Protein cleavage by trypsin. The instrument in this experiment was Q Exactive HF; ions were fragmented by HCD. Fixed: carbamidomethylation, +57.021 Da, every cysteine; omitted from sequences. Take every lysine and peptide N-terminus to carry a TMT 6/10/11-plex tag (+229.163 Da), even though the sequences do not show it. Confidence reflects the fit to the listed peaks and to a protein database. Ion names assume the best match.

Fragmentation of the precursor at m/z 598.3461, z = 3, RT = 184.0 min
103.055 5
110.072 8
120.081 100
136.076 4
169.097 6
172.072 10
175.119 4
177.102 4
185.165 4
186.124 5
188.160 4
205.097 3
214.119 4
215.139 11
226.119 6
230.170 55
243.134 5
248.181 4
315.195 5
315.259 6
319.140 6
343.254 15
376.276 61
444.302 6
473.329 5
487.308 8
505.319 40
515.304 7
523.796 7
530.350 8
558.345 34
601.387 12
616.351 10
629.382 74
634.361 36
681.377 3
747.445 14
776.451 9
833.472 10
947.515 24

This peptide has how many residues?
The peptide has 12 residues.

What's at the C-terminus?
Lysine, symbol K.

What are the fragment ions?
376.276 y(1), 505.319 y(2), 634.361 y(3), 747.445 y(4), 343.254 b(1), 444.302 b(2), 558.345 b(3), 629.382 b(4), 776.451 b(5), 833.472 b(6), 947.515 b(7), 487.308 y(2)-18, 616.351 y(3)-18, 315.259 a(1), 530.350 a(3), 601.387 a(4), 172.072 internal-GN, 177.102 internal-FG-28, 186.124 internal-NV-28, 205.097 internal-FG, 214.119 internal-NV, 215.139 internal-LE-28, 243.134 internal-LE, 319.140 internal-FGN, 120.081 immonium F, 230.170 tag ion

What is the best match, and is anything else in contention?
ITNAFGNVLEEK (very high)

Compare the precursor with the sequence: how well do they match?
The m/z should be 598.3452 in theory, so the error is +1.6 ppm.

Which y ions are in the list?
y1, y2, y3 and y4.

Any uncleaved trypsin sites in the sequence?
Count: 0.

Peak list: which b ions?
b1, b2, b3, b4, b5, b6 and b7.